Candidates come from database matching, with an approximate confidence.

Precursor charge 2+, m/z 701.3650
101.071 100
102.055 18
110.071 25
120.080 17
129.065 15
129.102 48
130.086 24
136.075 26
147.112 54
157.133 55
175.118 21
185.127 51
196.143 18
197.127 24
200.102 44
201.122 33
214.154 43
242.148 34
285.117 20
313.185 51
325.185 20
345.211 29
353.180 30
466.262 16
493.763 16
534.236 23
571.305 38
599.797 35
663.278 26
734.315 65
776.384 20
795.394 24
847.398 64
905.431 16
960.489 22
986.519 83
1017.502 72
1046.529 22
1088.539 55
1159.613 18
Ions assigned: immonium Q = 101.071 | immonium E = 102.055 | int AG = 129.065 | y1-H2O = 129.102 | y1-NH3 = 130.086 | y1 = 147.112 | a2 = 157.133 | b2 = 185.127 | int AQ = 200.102 | int AGL = 242.148 | b3 = 313.185 | y4 = 534.236 | y11-H2O^2 = 599.797 | y5 = 663.278 | y6 = 734.315 | y7 = 847.398 | y8 = 960.489 | y9 = 1017.502 | y10 = 1088.539
Matches:
1. LAQAGLLAEEEEK isolated at M+1: probable, 90%
Formula: C60H101N15O23
Calculated monoisotopic mass: 1399.7195 Da
Measured neutral mass: 1400.715 Da (M+1 peak)
Residues the ladder does not order: L1-A2

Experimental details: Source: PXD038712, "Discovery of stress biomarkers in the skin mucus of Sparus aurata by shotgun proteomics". The sample under study is from Sparus aurata. Recorded for this sample: material: skin mucus; treatment: hypoxia. The peptides come from proteins digested with trypsin. Instrument for these spectra: Q Exactive.